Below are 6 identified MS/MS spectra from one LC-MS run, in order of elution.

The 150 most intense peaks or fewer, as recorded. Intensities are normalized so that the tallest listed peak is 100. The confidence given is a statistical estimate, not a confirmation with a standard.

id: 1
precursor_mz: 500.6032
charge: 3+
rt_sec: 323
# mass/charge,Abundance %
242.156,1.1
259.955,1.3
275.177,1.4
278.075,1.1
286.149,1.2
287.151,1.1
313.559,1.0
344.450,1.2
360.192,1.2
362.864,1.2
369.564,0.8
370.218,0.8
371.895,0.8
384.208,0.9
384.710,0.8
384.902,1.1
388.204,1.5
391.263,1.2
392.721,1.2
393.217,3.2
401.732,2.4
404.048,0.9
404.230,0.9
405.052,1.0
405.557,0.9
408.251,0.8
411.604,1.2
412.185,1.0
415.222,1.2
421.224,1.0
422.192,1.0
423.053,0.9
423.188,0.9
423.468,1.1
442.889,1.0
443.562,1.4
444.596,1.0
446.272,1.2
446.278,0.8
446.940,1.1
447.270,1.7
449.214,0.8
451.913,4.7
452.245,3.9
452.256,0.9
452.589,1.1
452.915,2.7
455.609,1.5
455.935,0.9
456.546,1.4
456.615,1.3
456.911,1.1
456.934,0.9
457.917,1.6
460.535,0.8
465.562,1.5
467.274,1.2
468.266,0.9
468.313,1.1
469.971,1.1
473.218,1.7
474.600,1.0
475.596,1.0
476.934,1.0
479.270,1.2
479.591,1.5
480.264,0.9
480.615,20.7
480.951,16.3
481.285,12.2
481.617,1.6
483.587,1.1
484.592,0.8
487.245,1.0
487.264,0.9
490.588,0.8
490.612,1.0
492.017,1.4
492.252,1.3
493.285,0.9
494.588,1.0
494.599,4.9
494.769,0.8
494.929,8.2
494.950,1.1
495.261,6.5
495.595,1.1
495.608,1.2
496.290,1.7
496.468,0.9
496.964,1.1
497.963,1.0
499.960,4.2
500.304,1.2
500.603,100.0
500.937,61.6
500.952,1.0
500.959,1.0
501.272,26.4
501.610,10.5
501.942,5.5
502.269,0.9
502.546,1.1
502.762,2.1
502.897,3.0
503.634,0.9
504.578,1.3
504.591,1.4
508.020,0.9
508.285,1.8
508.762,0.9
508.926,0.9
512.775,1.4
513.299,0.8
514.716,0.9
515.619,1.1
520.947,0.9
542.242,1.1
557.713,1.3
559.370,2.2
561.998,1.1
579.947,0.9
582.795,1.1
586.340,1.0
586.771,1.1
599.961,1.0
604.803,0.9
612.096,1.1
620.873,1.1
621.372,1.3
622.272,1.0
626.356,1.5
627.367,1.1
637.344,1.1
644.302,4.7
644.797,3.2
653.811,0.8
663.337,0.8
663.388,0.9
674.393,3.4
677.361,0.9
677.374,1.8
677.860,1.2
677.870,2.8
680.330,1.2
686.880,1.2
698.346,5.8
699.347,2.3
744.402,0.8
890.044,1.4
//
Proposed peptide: [Acetyl]-SRPLSDQDKRKQ
Assignment confidence: almost certain
Fragment matches:
* 275.177 = y2
* 559.370 = y4
* 674.393 = y5
* 401.732 = y6^2
* 502.762 = y8^2
* 405.557 = y10^3
* 286.149 = b2
* 496.290 = b4
* 698.346 = b6
* 677.361 = b11^2
* 392.721 = y6-H2O^2
* 393.217 = y6-NH3^2
* 479.270 = b4-NH3
* 680.330 = b6-H2O
* 604.803 = b10-NH3^2
* 494.599 = precursor-H2O^3
* 494.929 = precursor-NH3^3
* 500.603 = precursor^3
* 495.261 = precursor-NH3^3 iso1
* 495.595 = precursor-NH3^3 iso2
* 500.937 = precursor^3 iso1
* 501.272 = precursor^3 iso2
* 501.610 = precursor^3 iso3
* 677.860 = b11^2 iso1
* 699.347 = b6 iso1

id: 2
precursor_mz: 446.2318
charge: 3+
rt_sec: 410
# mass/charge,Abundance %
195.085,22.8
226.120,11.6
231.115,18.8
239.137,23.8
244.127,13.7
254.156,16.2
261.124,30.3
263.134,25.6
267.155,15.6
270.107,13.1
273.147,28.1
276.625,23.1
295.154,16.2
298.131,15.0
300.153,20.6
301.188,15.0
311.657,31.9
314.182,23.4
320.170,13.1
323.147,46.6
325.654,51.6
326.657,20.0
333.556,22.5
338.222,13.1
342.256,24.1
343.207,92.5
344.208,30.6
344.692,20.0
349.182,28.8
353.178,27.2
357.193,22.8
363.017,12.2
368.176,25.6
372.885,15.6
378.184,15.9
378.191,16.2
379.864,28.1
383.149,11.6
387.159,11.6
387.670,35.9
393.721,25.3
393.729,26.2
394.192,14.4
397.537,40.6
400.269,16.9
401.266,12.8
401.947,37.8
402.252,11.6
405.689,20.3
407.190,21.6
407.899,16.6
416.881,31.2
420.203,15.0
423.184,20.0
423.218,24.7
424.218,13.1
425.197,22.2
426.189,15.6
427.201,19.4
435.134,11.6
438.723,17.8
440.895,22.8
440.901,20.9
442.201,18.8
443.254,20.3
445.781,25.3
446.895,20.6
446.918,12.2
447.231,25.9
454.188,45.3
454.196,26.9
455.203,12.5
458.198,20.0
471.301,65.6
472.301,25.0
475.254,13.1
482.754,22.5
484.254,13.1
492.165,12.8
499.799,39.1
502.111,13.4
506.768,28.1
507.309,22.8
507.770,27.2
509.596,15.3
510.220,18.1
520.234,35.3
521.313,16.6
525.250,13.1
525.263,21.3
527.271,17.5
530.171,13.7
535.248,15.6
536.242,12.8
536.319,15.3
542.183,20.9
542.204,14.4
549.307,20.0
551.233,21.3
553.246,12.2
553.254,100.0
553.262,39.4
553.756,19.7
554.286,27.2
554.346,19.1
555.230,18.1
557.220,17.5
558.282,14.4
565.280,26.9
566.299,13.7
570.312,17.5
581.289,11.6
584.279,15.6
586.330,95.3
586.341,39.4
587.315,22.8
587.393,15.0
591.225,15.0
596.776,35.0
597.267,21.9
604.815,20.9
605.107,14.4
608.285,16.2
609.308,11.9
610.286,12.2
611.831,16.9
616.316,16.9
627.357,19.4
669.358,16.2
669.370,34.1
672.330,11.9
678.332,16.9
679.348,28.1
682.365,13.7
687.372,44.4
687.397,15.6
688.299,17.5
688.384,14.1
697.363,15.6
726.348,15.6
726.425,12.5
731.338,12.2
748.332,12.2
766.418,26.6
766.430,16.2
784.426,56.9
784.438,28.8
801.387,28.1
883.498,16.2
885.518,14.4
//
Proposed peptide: GAGHMVPTDKPRA
Assignment confidence: almost certain
Fragment matches:
* 343.207 = y3
* 471.301 = y4
* 586.330 = y5
* 687.372 = y6
* 784.426 = y7
* 883.498 = y8
* 604.815 = y11^2
* 323.147 = b4
* 454.188 = b5
* 553.254 = b6
* 325.654 = b7^2
* 669.370 = y6-H2O
* 766.418 = y7-H2O
* 535.248 = b6-H2O
* 426.189 = a5
* 525.263 = a6
* 368.176 = int. HMV
* 425.197 = int. GHMV
* 344.208 = y3 iso1
* 472.301 = y4 iso1

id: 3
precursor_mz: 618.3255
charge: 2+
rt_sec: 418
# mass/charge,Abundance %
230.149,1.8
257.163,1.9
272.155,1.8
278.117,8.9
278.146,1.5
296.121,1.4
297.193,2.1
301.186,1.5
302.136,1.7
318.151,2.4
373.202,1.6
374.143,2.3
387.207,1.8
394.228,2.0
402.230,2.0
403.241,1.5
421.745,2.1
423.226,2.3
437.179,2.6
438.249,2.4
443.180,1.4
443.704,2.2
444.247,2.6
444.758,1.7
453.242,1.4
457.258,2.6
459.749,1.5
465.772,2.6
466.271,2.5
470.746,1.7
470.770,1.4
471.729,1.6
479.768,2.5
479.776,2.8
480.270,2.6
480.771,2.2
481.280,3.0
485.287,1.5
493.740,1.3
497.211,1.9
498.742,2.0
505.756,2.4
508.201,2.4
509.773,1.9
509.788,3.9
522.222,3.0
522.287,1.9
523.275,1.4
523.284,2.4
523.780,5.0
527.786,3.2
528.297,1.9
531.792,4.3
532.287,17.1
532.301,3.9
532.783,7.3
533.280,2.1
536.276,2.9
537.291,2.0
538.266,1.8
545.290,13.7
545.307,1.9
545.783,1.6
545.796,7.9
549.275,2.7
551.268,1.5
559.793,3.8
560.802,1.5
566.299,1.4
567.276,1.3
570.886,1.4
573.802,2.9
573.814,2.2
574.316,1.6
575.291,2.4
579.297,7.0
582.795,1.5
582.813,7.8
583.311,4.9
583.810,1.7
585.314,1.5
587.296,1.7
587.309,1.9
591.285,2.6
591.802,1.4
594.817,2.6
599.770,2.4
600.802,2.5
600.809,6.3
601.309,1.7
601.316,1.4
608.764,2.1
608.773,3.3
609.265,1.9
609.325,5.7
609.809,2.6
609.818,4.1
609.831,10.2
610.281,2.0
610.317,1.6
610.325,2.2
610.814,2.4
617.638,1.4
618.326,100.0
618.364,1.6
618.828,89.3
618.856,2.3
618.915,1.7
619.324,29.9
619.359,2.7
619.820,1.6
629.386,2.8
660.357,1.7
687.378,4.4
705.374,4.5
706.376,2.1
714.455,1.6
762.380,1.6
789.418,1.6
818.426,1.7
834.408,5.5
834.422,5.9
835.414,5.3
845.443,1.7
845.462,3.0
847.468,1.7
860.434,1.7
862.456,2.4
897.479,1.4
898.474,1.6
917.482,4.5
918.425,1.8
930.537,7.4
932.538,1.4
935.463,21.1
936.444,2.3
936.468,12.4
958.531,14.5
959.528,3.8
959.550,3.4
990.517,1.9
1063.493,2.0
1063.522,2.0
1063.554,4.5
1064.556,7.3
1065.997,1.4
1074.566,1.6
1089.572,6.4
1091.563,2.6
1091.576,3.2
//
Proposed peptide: ATKTERTGIMQ
Assignment confidence: almost certain
Fragment matches:
* 278.117 = y2
* 549.275 = y5
* 705.374 = y6
* 834.408 = y7
* 935.463 = y8
* 1063.554 = y9
* 532.287 = y9^2
* 582.813 = y10^2
* 301.186 = b3
* 402.230 = b4
* 687.378 = b6
* 845.443 = b8
* 423.226 = b8^2
* 958.531 = b9
* 479.768 = b9^2
* 1089.572 = b10
* 545.290 = b10^2
* 918.425 = y8-NH3
* 523.284 = y9-H2O^2
* 573.802 = y10-H2O^2
* 470.770 = b9-H2O^2
* 536.276 = b10-H2O^2
* 930.537 = a9
* 609.325 = precursor-H2O^2
* 609.809 = precursor-NH3^2
* 618.326 = precursor^2
* 480.270 = b9^2 iso1
* 480.771 = b9^2 iso2
* 545.796 = b10^2 iso1
* 583.311 = y10^2 iso1
* 583.810 = y10^2 iso2
* 618.828 = precursor^2 iso1
* 619.324 = precursor^2 iso2
* 706.376 = y6 iso1
* 835.414 = y7 iso1
* 936.468 = y8 iso1
* 959.528 = b9 iso1

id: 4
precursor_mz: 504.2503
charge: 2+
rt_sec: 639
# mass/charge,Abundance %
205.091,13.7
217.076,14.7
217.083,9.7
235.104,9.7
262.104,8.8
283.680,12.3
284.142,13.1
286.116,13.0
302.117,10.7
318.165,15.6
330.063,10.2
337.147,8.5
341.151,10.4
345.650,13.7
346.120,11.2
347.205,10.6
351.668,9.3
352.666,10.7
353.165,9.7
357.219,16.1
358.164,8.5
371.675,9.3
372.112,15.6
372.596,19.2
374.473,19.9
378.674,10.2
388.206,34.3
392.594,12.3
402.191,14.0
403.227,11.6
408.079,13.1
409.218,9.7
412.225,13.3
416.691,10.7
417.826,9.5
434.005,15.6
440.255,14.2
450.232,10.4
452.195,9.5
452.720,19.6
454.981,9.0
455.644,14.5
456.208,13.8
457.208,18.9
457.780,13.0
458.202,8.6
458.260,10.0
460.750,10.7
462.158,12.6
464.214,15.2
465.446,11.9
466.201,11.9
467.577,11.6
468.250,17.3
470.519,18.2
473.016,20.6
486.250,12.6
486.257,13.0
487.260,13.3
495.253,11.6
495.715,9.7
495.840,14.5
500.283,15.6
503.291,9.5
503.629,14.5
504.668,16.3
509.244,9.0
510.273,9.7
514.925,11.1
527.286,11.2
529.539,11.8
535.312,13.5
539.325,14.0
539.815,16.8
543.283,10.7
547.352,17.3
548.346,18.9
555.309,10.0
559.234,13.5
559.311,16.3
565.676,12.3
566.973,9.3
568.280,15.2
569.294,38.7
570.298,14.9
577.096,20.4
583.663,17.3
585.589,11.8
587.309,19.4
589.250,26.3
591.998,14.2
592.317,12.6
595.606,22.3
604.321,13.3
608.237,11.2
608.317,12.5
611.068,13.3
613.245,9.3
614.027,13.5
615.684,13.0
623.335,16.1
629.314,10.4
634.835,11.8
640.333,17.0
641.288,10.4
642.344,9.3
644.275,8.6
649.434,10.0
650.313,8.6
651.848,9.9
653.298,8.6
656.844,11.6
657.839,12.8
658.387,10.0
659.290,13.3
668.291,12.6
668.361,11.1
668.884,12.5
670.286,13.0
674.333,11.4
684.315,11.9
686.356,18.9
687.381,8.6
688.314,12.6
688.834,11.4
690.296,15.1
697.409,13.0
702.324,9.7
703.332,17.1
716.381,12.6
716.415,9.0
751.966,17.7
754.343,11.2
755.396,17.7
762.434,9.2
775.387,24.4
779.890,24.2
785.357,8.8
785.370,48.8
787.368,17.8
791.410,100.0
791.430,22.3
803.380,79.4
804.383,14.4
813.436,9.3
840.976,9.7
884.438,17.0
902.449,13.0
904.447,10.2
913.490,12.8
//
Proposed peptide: SEEDKLTVS
Assignment confidence: almost certain
Fragment matches:
* 547.352 = y5
* 791.410 = y7
* 217.083 = b2
* 346.120 = b3
* 589.250 = b5
* 702.324 = b6
* 351.668 = b6^2
* 803.380 = b7
* 402.191 = b7^2
* 902.449 = b8
* 286.116 = b5-H2O^2
* 684.315 = b6-H2O
* 785.370 = b7-H2O
* 884.438 = b8-H2O
* 674.333 = a6
* 775.387 = a7
* 495.253 = precursor-H2O^2
* 458.260 = int. DKLT
* 486.257 = int. EDKL
* 804.383 = b7 iso1

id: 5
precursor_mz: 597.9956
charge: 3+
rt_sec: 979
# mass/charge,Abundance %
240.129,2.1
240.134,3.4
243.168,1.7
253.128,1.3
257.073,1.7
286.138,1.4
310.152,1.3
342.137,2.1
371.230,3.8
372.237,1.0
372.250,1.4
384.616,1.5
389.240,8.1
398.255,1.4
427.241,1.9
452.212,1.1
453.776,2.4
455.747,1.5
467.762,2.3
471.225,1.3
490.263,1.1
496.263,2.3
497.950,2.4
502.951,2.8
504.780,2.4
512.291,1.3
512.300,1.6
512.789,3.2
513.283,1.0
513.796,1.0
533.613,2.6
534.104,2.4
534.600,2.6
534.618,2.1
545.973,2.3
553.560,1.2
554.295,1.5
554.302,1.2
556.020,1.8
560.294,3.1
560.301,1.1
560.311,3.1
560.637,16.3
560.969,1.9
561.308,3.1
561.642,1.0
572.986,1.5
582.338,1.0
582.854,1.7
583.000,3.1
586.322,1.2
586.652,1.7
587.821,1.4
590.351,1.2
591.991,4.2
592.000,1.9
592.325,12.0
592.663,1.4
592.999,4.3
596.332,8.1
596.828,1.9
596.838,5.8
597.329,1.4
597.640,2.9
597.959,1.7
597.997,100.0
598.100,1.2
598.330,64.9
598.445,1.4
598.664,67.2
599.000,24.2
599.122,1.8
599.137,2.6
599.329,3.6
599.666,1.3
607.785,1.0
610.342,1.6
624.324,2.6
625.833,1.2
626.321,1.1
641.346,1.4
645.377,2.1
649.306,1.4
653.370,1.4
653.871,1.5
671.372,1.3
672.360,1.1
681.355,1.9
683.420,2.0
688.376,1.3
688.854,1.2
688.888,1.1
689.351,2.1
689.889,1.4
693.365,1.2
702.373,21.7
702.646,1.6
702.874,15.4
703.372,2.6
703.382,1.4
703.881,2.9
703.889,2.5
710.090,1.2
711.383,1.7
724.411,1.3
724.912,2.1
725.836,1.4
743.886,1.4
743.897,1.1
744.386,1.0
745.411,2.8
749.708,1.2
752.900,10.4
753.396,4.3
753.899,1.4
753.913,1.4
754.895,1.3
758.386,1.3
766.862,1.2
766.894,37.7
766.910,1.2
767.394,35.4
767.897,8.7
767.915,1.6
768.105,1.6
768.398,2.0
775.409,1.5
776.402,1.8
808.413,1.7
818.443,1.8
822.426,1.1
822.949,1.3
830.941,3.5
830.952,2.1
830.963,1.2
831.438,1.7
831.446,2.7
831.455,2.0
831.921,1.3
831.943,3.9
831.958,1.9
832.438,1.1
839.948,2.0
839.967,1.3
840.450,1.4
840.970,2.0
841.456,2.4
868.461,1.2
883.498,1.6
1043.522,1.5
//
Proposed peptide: GVEPSRQRLPAPDEKI
Assignment confidence: almost certain
Fragment matches:
* 389.240 = y3
* 672.360 = y6
* 502.951 = y13^3
* 818.443 = y14^2
* 286.138 = b3
* 626.321 = b6
* 455.747 = b8^2
* 512.291 = b9^2
* 596.332 = b11^2
* 702.373 = b13^2
* 766.894 = b14^2
* 830.941 = b15^2
* 243.168 = y2-NH3
* 371.230 = y3-H2O
* 653.370 = y11-NH3^2
* 745.411 = y13-NH3^2
* 452.212 = b5-H2O
* 587.821 = b11-NH3^2
* 693.365 = b13-H2O^2
* 758.386 = b14-NH3^2
* 822.426 = b15-NH3^2
* 598.330 = a6
* 591.991 = precursor-H2O^3
* 592.325 = precursor-NH3^3
* 597.997 = precursor^3
* 372.237 = y3-H2O iso1
* 592.663 = precursor-NH3^3 iso1
* 596.828 = b11^2 iso1
* 596.838 = b11^2 iso1
* 597.329 = b11^2 iso2
* 653.871 = y11-NH3^2 iso1
* 702.874 = b13^2 iso1
* 703.372 = b13^2 iso2
* 703.382 = b13^2 iso2
* 767.394 = b14^2 iso1
* 767.897 = b14^2 iso2
* 768.398 = b14^2 iso3
* 831.438 = b15^2 iso1

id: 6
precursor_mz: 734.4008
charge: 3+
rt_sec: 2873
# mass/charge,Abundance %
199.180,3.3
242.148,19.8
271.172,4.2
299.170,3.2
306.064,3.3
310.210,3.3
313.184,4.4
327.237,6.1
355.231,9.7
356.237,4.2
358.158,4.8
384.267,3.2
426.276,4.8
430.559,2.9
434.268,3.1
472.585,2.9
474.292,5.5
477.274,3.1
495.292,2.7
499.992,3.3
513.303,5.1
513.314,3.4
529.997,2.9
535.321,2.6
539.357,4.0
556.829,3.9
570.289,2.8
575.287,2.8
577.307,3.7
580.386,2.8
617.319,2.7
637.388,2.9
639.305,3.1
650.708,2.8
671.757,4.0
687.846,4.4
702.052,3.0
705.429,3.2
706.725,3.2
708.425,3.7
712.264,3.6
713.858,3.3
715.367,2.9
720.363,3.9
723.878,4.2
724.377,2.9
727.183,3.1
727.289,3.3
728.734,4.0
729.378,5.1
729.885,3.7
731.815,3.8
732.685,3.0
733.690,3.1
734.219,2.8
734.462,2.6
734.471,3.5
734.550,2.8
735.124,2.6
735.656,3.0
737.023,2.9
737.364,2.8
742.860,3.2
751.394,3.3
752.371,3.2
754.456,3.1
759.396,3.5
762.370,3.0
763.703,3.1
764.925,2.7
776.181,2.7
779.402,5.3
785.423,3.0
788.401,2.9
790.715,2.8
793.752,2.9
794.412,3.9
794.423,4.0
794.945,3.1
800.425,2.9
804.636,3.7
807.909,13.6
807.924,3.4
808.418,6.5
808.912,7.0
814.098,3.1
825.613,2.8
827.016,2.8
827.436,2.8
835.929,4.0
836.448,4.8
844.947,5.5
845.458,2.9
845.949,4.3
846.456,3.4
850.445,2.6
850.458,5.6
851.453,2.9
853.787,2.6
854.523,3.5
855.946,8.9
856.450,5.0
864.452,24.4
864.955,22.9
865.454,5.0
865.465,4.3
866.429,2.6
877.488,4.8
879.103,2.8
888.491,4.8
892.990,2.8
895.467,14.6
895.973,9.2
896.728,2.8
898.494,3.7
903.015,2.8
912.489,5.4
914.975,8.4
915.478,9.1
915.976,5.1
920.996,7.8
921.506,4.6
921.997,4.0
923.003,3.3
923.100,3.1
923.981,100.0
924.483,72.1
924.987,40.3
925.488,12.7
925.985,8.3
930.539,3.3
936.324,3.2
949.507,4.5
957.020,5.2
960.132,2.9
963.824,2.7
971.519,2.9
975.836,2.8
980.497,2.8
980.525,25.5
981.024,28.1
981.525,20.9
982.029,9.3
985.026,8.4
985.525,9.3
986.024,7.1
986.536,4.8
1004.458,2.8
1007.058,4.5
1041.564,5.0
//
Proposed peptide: AGLLGTLEEMRDEKLAQLIT
Assignment confidence: highly likely
Fragment matches:
* 474.292 = y4
* 723.878 = y12^2
* 788.401 = y13^2
* 844.947 = y14^2
* 895.467 = y15^2
* 923.981 = y16^2
* 980.525 = y17^2
* 242.148 = b3
* 355.231 = b4
* 513.303 = b6
* 864.452 = b16^2
* 985.026 = b18^2
* 1041.564 = b19^2
* 715.367 = y12-NH3^2
* 779.402 = y13-H2O^2
* 835.929 = y14-H2O^2
* 914.975 = y16-H2O^2
* 971.519 = y17-H2O^2
* 495.292 = b6-H2O
* 577.307 = b11-H2O^2
* 855.946 = b16-NH3^2
* 327.237 = a4
* 728.734 = precursor-NH3^3
* 313.184 = int. LAQ
* 356.237 = b4 iso1
* 724.377 = y12^2 iso1
* 856.450 = b16-NH3^2 iso1
* 864.955 = b16^2 iso1
* 865.454 = b16^2 iso2
* 895.973 = y15^2 iso1
* 915.478 = y16-H2O^2 iso1
* 915.976 = y16-H2O^2 iso2
* 924.483 = y16^2 iso1
* 924.987 = y16^2 iso2
* 925.488 = y16^2 iso3
* 981.024 = y17^2 iso1
* 981.525 = y17^2 iso2
* 982.029 = y17^2 iso3
* 985.525 = b18^2 iso1
* 986.024 = b18^2 iso2

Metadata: The sample derives from Mus musculus. Measurement was carried out with no protease digestion. Spectra were acquired on timsTOF HT.